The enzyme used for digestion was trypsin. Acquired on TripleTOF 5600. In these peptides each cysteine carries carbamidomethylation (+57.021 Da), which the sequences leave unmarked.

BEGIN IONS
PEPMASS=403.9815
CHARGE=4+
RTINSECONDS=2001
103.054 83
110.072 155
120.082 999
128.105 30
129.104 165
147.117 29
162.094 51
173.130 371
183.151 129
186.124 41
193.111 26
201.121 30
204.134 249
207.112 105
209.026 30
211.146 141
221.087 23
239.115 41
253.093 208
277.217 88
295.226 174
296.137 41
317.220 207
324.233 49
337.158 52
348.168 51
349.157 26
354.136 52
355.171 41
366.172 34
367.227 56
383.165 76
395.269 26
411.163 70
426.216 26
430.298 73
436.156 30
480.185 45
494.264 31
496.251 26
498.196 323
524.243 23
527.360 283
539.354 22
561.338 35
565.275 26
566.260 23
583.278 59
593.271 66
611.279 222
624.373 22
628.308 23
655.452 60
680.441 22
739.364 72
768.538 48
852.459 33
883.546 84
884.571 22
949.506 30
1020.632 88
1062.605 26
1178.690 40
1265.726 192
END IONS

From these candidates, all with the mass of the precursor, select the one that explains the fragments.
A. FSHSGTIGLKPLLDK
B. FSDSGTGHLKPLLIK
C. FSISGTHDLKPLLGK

FSISGTHDLKPLLGK (C). The number of matched b and y ions is 1 for A, 0 for B and 10 for C.

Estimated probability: 0.99
Ion assignments: 110.07 = imm(H) | 120.08 = imm(F) | 129.10 = y1-H2O | 183.15 = internal PL-CO | 186.12 = y2-H2O | 204.13 = y2 | 207.11 = a2 | 211.15 = internal PL | 239.12 = internal TH | 253.09 = internal HD | 296.14 = internal GTH | 317.22 = y3 | 411.16 = internal GTHD | 430.30 = y4 | 527.36 = y5 | 561.34 = y10²⁺ | 655.45 = y6 | 768.54 = y7 | 1020.63 = y9 | 1178.69 = y11 | 1265.73 = y12